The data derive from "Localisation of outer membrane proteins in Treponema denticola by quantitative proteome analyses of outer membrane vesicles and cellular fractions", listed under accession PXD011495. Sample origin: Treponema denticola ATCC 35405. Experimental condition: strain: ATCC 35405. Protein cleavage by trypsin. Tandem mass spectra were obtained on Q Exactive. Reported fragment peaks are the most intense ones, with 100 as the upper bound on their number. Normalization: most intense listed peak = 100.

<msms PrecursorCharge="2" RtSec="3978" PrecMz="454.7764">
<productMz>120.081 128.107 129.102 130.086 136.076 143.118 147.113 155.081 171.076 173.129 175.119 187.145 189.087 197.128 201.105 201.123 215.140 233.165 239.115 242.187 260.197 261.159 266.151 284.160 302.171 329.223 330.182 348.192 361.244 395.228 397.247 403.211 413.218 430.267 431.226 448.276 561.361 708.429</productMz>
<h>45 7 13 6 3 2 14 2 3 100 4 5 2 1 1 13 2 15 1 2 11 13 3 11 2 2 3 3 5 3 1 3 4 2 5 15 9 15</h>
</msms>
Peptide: SLFLSTLK
Posterior probability: 0.99
Modifications: none
Formula: C43H73N9O12
Precursor mass error: +0.4 ppm
Explained intensity: 89%
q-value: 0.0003
Protein: AAA-ATPase-like domain-containing protein (TDE_0406, Q73QN7)
Residues: 54-61
Peaks accounted for: imm(F) at 120.081 | y1-H2O at 129.102 | y1-NH3 at 130.086 | y1 at 147.113 | int. ST-H2O at 171.076 | a2 at 173.129 | int. TL-CO at 187.145 | int. ST at 189.087 | int. TL-H2O at 197.128 | b2 at 201.123 | int. TL at 215.140 | int. LF-CO at 233.165 | y2-H2O at 242.187 | y2 at 260.197 | int. LF at 261.159 | int. LST-H2O at 284.160 | int. LST at 302.171 | b3-H2O at 330.182 | b3 at 348.192 | y3 at 361.244 | y4-H2O at 430.267 | y4 at 448.276 | y5 at 561.361 | y6 at 708.429